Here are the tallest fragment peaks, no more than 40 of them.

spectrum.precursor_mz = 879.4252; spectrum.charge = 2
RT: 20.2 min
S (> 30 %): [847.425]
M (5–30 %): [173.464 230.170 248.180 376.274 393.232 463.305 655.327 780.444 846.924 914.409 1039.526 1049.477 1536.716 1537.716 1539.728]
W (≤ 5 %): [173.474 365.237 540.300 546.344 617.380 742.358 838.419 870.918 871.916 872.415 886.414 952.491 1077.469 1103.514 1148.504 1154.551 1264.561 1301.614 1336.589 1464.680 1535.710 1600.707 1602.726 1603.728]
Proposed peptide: [+229.1629]-YFDSGDYAM[+15.9949]SK[+229.1629]
ID confidence: 99%
Monoisotopic mass: 1756.8384 Da
Error: -1.4 ppm
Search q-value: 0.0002
From protein: mRNA stability protein (CTHT_0046210, G0S9K5)
Residues: 44-54
Protein's organism: Chaetomium thermophilum
Marked peaks: 847.425 prec-CH4SO²⁺ | 230.170 whole tag | 655.327 b3 | 914.409 b6 | 780.444 y5-CH4SO | 1039.526 y8-CH4SO | 393.232 b1 | 376.274 y1 | 463.305 y2 | 1049.477 a7 | 365.237 a1 | 1301.614 y10-CH4SO | 540.300 b2 | 1148.504 b8 | 546.344 y3-CH4SO | 1103.514 y8 | 1154.551 y9-CH4SO | 952.491 y7-CH4SO | 1077.469 b7 | 742.358 b4 | 870.918 prec-NH3²⁺ | 886.414 a6 | 617.380 y4-CH4SO

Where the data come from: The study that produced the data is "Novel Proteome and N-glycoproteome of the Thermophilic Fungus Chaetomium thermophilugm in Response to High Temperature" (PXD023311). Taxonomy: Thermochaetoides thermophila. Sample conditions: strain: CGMCC 3.17990; material: mycelium; medium: CCM medium; time: 3 days growth; temperature: 30, 50 and 55 °C mixed in one TMT set; fraction: 14. Enzymatic digestion was performed using trypsin. The mass spectrometer used was Q Exactive Plus, with HCD as the fragmentation method.